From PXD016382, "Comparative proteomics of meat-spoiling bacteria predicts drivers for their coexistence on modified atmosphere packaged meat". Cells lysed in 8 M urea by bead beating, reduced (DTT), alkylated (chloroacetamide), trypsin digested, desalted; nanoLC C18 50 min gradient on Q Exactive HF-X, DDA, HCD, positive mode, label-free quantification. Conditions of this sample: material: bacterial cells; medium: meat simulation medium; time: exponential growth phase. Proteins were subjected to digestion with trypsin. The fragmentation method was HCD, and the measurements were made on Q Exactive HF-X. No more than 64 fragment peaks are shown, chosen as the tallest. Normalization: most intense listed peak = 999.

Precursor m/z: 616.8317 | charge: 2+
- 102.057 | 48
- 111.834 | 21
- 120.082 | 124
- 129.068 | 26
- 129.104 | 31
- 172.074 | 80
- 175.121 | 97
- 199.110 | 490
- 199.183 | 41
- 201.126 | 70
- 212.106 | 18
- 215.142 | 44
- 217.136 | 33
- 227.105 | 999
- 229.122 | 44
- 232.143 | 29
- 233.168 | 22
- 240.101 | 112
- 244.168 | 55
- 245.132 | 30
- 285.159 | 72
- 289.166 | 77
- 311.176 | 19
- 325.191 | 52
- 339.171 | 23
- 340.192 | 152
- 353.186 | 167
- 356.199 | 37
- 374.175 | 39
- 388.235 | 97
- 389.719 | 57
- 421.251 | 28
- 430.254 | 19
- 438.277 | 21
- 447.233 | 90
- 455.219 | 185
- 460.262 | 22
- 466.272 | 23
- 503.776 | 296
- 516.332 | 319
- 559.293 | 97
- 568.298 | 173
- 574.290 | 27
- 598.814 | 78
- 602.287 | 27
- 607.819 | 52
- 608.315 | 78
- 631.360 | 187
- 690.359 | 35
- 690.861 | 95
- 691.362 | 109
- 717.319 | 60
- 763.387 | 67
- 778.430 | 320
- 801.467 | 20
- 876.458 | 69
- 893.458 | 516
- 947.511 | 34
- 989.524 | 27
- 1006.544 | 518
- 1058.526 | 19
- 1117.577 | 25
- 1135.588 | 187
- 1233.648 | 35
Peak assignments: 227.105 [b2]; 1006.544 [y8]; 893.458 [y7]; 199.110 [a2]; 778.430 [y6]; 516.332 [y4]; 503.776 [y8^2+]; 1135.588 [y9]; 631.360 [y5]; 455.219 [b4]; 568.298 [y9^2+]; 340.192 [b3]; 120.082 [F immonium]; 175.121 [y1]; 559.293 [y9-H2O^2+]; 388.235 [y3]; 447.233 [y7^2+]; 608.315 [p-NH3^2+]; 289.166 [y2]; 201.126 [internal-ID-CO]; 717.319 [b6]; 389.719 [y6^2+]; 607.819 [p-H2O^2+]; 102.057 [E immonium]; 229.122 [internal-ID]; 989.524 [y8-NH3]; 602.287 [b5]; 1117.577 [y9-H2O]; 1058.526 [b9]
Peptide: PEIDFDKVNR
Posterior probability: 90%
Calculated mass: 1231.6197 Da; Backbone bonds with an ion: 9 of 9; Taxon: Leuconostoc gelidum; Specificity: one end was not made by the enzyme; Order not shown by the fragments: none